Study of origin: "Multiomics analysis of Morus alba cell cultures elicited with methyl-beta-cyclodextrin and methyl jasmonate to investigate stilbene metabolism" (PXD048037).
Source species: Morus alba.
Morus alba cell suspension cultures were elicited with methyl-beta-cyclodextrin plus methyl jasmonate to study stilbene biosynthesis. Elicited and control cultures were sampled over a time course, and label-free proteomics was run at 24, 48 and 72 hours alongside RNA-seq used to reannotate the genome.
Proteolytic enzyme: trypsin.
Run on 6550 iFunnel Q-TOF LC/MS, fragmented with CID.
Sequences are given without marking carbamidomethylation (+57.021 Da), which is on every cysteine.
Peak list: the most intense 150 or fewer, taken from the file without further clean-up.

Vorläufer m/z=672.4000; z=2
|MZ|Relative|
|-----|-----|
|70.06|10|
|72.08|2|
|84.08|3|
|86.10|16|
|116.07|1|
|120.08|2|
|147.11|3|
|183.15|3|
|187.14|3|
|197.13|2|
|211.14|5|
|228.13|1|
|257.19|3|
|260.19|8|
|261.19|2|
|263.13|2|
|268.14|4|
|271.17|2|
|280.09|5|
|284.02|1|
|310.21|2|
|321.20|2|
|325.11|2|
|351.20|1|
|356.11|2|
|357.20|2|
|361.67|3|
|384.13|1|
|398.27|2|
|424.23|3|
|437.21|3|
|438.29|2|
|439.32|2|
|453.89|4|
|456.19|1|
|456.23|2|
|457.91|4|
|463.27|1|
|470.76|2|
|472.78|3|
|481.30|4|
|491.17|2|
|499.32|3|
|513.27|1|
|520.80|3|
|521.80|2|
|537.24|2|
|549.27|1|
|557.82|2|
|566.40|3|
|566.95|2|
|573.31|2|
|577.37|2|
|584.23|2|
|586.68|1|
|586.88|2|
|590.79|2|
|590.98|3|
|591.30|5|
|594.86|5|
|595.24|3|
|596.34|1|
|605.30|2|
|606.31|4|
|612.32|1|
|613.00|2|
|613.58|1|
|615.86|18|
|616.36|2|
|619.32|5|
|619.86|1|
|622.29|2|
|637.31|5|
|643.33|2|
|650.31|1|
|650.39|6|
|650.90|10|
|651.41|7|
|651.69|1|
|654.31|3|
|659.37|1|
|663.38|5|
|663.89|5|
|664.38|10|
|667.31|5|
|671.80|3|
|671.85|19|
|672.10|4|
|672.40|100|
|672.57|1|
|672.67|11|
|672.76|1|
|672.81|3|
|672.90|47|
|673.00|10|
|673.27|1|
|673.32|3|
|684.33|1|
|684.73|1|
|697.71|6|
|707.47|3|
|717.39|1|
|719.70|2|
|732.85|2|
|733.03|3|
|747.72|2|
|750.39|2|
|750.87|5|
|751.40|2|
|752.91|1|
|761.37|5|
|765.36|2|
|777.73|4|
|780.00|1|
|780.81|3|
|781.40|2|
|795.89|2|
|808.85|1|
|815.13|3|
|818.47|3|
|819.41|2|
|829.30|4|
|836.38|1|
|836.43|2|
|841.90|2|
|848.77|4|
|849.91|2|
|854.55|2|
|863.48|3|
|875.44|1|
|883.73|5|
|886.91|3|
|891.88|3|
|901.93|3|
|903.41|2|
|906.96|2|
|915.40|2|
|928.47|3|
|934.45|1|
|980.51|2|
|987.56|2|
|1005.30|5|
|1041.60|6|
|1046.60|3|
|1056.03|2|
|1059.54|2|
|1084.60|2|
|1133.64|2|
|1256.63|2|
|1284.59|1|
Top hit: IPVK[Carbamyl]LIFDDIK
Probability: 90%
Modified residues: carbamylation on K4
Elemental formula: C64H106N14O17
Mass error: -0.4 ppm
Explained intensity: 34%
Cleavages seen: 9 of 10
Protein: Late embryogenesis abundant protein Lea14-A (L484_020339, W9RF40)
Position in protein: 129-139
Precursor neutral mass: 1342.785 Da
Residues whose order the peaks leave open: none
Assigned peaks: 70.06: imm. P | 72.08: imm. V | 86.10: imm. L/I | 120.08: imm. F | 147.11: y1 | 183.15: a2 | 211.14: b2 | 260.19: y2 | 310.21: b3 | 398.27: int(K[Carbamyl]LI) | 481.30: b4 | 577.37: b5-NH3 | 615.86: y10 2+ | 616.36: y10 2+ isotope | 619.32: y5-H2O | 637.31: y5 | 663.38: precursor-H2O 2+ | 663.89: precursor-H2O 2+ isotope | 672.40: precursor 2+ | 707.47: b6 | 750.39: y6 | 854.55: b7 | 863.48: y7 | 1084.60: b9 | 1133.64: y9